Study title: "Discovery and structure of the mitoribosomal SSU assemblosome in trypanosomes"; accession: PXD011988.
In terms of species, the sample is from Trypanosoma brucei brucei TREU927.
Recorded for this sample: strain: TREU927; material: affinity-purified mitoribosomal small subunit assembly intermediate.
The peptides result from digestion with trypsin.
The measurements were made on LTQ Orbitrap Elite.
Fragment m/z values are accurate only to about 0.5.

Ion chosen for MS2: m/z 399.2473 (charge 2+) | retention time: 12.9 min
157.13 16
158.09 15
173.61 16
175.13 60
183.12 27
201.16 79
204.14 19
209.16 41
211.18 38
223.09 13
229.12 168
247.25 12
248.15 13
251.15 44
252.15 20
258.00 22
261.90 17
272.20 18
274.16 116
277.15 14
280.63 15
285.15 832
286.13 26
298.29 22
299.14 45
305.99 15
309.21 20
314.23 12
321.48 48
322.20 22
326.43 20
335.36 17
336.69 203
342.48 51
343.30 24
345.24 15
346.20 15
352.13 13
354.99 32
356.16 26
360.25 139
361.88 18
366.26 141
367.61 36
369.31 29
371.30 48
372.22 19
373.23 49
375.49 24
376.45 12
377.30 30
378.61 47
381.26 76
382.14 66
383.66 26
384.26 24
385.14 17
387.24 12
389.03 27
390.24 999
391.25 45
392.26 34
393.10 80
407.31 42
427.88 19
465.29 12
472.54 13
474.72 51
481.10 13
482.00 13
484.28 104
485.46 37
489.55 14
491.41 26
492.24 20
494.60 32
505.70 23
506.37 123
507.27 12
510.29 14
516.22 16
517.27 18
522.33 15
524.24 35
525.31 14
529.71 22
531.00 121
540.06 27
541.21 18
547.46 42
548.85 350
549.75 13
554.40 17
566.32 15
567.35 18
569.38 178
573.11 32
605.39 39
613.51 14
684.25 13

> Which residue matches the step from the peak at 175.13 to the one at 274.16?
Gap of 99.03 observed, consistent with residue mass 99.07 for valine (V).

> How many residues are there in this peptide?
7 residues in total.

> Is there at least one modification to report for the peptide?
No, none to report.

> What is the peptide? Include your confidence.
EVPVVVR 95%

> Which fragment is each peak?
p-H2O(2+) 390.24
y5(2+) 285.15
y5 569.38
b2 229.12
b5-H2O 506.37
y2 274.16
a2 201.16
y1 175.13
y3 373.23
b4-H2O 407.31
b6-H2O 605.39
b2-H2O 211.18
b5 524.24
b5 13C 525.31
b5-H2O 13C 507.27

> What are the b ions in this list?
b2 and b5.

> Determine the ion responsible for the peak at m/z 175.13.
mz=175.13; ion=y1; description=the last residue (R), charge 1+

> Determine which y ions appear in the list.
y1, y2, y3 and y5.